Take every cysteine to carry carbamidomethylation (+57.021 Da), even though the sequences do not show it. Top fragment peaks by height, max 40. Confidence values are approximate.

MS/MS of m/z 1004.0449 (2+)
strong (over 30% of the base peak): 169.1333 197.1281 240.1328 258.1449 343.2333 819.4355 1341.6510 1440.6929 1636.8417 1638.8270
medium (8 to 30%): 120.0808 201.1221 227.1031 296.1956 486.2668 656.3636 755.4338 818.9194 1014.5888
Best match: ISGLPVVDDDGALVGIITN[Ammonia-loss]R 35% or anything else 65%
Neutral mass: 2006.075 Da
Matched peaks:
- 169.13: internal-PV-CO
- 197.13: internal-PV
- 201.12: b2+
- 240.13: b3-H2O+
- 258.14: b3+
- 296.20: internal-PVV
- 486.27: y4+
- 656.36: y6+
- 755.43: y7+
- 818.92: y16++
- 1341.65: y13+
- 1440.69: y14+
- 1636.84: y16+

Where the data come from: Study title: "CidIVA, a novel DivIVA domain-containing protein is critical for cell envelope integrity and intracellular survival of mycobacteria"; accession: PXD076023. Sample details: organism: Mycobacterium smegmatis; material: cell lysate immunoprecipitate; treatment: anti-FLAG pull-down; time: 12 h growth. Proteins were subjected to digestion with trypsin. Note that the data were acquired on orbitrap with HCD fragmentation.